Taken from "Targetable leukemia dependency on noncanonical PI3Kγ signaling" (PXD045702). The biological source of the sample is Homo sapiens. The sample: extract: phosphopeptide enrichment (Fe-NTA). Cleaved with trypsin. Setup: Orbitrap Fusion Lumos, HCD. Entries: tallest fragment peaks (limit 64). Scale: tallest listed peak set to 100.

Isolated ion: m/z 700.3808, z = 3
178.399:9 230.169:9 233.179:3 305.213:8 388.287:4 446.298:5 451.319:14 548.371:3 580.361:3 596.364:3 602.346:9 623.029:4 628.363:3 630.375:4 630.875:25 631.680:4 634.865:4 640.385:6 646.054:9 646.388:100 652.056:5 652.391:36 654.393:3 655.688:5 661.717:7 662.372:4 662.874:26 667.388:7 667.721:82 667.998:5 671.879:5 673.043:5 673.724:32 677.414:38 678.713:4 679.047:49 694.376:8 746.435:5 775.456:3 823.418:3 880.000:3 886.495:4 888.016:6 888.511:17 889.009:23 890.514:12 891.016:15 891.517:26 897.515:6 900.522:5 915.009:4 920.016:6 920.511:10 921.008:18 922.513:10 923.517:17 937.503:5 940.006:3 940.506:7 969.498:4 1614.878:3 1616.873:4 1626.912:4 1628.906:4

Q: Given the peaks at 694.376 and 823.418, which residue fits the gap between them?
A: The residue matching the gap of 129.042 is glutamate (E), residue mass 129.043.

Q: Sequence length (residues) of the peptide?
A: Number of residues: 9.

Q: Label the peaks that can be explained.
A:
451.319: y1
580.361: y2
677.414: y3
694.376: b3
823.418: b4
628.363: b5(2+)
746.435: y4-H3PO4
654.393: y6-H3PO4(2+)
775.456: y8-H3PO4(2+)
630.375: b3-CH4SO
662.874: b6-H3PO4(2+)
667.721: precursor-H3PO4(3+)
679.047: precursor-CH4SO(3+)
305.213: whole tag

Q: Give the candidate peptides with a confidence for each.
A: [+304.2071]-M[+15.9949]LEEK[+304.2071]S[+79.9663]PEK[+304.2071]
Reliability: near certain
Other candidates: none found

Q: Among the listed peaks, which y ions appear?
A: y1, y2 and y3.

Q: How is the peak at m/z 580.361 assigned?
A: m/z 580.361 represents y2, namely the last 2 residues (EK), charge 1+.

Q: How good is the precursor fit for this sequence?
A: The mass error is +0.1 ppm, as the calculated m/z is 700.3807.

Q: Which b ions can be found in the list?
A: b3, b4 and b5.